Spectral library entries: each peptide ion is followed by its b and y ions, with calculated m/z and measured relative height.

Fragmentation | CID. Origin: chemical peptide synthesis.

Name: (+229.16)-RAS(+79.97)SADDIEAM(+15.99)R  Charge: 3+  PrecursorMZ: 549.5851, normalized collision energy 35
-----
(175.119,40) (y1),
(193.639,60) (b1(2+)),
(229.158,50) (b2(2+)),
(312.657,110) (b3(2+)),
(322.154,50) (y2),
(356.173,40) (b4(2+)),
(375.676,10) (y6(2+)),
(386.271,20) (b1),
(391.692,300) (b5(2+)),
(393.191,240) (y3),
(433.190,30) (y7(2+)),
(449.205,779) (b6(2+)),
(457.308,529) (b2),
(468.708,10) (y8(2+)),
(506.719,999) (b7(2+)),
(512.224,70) (y9(2+)),
(522.234,859) (y4),
(563.261,140) (b8(2+)),
(624.307,20) (b3),
(627.782,340) (b9(2+)),
(635.318,519) (y5),
(663.300,80) (b10(2+)),
(711.339,10) (b4),
(736.818,90) (b11(2+)),
(750.345,400) (y6),
(865.372,260) (y7),
(897.403,40) (b6),
(936.409,50) (y8),
(1023.441,80) (y9)
-----

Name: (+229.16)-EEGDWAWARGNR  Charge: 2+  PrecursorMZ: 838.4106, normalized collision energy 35
-----
(346.183,40) (y3),
(359.213,80) (b1),
(488.255,130) (b2),
(508.762,100) (y8(2+)),
(545.277,30) (b3),
(573.322,20) (y5),
(594.786,70) (y10(2+)),
(659.308,180) (y11(2+)),
(660.304,999) (b4),
(665.823,40) (b9(2+)),
(694.333,20) (b10(2+)),
(751.355,280) (b11(2+)),
(759.401,260) (y6),
(830.438,160) (y7),
(846.383,30) (b5),
(917.420,90) (b6),
(1016.517,589) (y8),
(1103.500,20) (b7),
(1174.537,20) (b8),
(1188.566,50) (y10),
(1317.608,50) (y11),
(1330.638,40) (b9),
(1387.659,10) (b10),
(1501.702,60) (b11)
-----

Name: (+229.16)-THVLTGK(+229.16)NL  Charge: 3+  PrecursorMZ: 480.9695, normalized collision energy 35
-----
(234.642,20) (b2(2+)),
(246.145,20) (y2),
(284.176,240) (b3(2+)),
(340.718,220) (b4(2+)),
(381.240,170) (y5(2+)),
(391.242,120) (b5(2+)),
(419.753,20) (b6(2+)),
(437.782,999) (y6(2+)),
(468.277,270) (b2),
(487.316,10) (y7(2+)),
(567.345,250) (b3),
(598.382,120) (b7(2+)),
(603.403,40) (y3),
(655.403,20) (b8(2+)),
(660.424,180) (y4),
(680.429,110) (b4),
(761.472,250) (y5),
(874.556,30) (y6)
-----

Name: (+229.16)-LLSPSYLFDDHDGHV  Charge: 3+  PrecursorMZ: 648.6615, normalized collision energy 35
-----
(255.145,30) (y2),
(282.630,76) (y5(2+)),
(312.167,136) (y3),
(340.143,121) (y6(2+)),
(343.254,76) (b1),
(397.657,30) (y7(2+)),
(427.194,91) (y4),
(456.338,136) (b2),
(471.191,363) (y8(2+)),
(527.733,696) (y9(2+)),
(543.370,303) (b3),
(564.253,242) (y5),
(609.265,91) (y10(2+)),
(640.423,348) (b4),
(679.279,197) (y6),
(701.307,91) (y12(2+)),
(727.455,439) (b5),
(744.823,45) (y13(2+)),
(759.396,136) (b11(2+)),
(794.306,606) (y7),
(801.365,45) (y14(2+)),
(816.909,590) (b12(2+)),
(845.420,530) (b13(2+)),
(890.518,878) (b6),
(913.949,409) (b14(2+)),
(941.375,999) (y8),
(1003.603,333) (b7),
(1054.459,197) (y9),
(1150.671,30) (b8),
(1265.698,45) (b9),
(1380.725,30) (b10)
-----

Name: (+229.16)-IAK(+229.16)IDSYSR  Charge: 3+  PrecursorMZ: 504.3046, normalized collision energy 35
-----
(175.119,98) (y1),
(262.151,16) (y2),
(343.254,147) (b1),
(386.278,262) (b3(2+)),
(414.291,49) (b2),
(425.214,16) (y3),
(442.820,213) (b4(2+)),
(500.334,508) (b5(2+)),
(512.246,999) (y4),
(543.850,229) (b6(2+)),
(549.311,82) (y7(2+)),
(584.830,410) (y8(2+)),
(625.381,491) (b7(2+)),
(627.273,82) (y5),
(668.897,540) (b8(2+)),
(740.357,49) (y6),
(771.549,33) (b3)
-----

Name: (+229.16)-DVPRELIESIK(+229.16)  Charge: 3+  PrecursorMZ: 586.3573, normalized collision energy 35
-----
(345.197,533) (b1),
(349.213,120) (b4(2+)),
(353.221,27) (y4(2+)),
(376.276,999) (y1),
(413.735,160) (b5(2+)),
(444.266,133) (b2),
(466.305,27) (y6(2+)),
(470.277,80) (b6(2+)),
(489.360,266) (y2),
(526.819,173) (b7(2+)),
(530.826,13) (y7(2+)),
(541.318,107) (b3),
(576.392,706) (y3),
(591.340,53) (b8(2+)),
(608.877,40) (y8(2+)),
(634.856,173) (b9(2+)),
(657.403,200) (y9(2+)),
(691.398,213) (b10(2+)),
(705.434,440) (y4),
(706.937,746) (y10(2+)),
(818.518,133) (y5),
(826.462,133) (b5),
(931.603,93) (y6),
(939.546,40) (b6),
(1052.630,27) (b7),
(1060.645,40) (y7),
(1181.673,27) (b8),
(1381.789,13) (b10)
-----

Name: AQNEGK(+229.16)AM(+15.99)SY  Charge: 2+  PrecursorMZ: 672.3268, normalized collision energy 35
-----
(200.103,40) (b2),
(269.113,20) (y2),
(314.146,40) (b3),
(416.149,100) (y3),
(429.238,20) (b6(2+)),
(443.188,899) (b4),
(451.236,30) (y6(2+)),
(464.756,30) (b7(2+)),
(487.186,90) (y4),
(500.210,30) (b5),
(515.757,60) (y7(2+)),
(538.274,350) (b8(2+)),
(572.779,999) (y8(2+)),
(581.790,360) (b9(2+)),
(636.808,60) (y9(2+)),
(844.444,60) (y5),
(857.468,280) (b6),
(901.465,410) (y6),
(928.505,220) (b7),
(1030.508,110) (y7),
(1075.540,20) (b8),
(1144.551,190) (y8)
-----

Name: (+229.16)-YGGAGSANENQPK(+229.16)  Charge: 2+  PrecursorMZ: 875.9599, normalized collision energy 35
-----
(376.276,110) (y1),
(393.234,120) (b1),
(450.255,80) (b2),
(473.328,999) (y2),
(479.761,20) (y6(2+)),
(507.276,110) (b3),
(578.314,160) (b4),
(601.387,60) (y3),
(635.335,110) (b5),
(679.847,20) (y12(2+)),
(715.430,250) (y4),
(722.367,160) (b6),
(793.404,140) (b7),
(844.473,110) (y5),
(907.447,160) (b8),
(958.516,150) (y6),
(1029.553,110) (y7),
(1036.490,320) (b9),
(1116.585,60) (y8),
(1150.533,250) (b10),
(1173.606,180) (y9),
(1244.643,60) (y10),
(1278.591,789) (b11),
(1301.665,70) (y11),
(1358.686,260) (y12),
(1375.644,10) (b12)
-----

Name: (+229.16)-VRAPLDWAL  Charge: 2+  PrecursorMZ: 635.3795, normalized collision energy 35
-----
(383.760,20) (b5(2+)),
(441.274,999) (b6(2+)),
(485.340,10) (b2),
(534.314,130) (b7(2+)),
(556.377,80) (b3),
(569.832,380) (b8(2+)),
(766.514,10) (b5),
(881.541,60) (b6),
(1067.620,20) (b7)
-----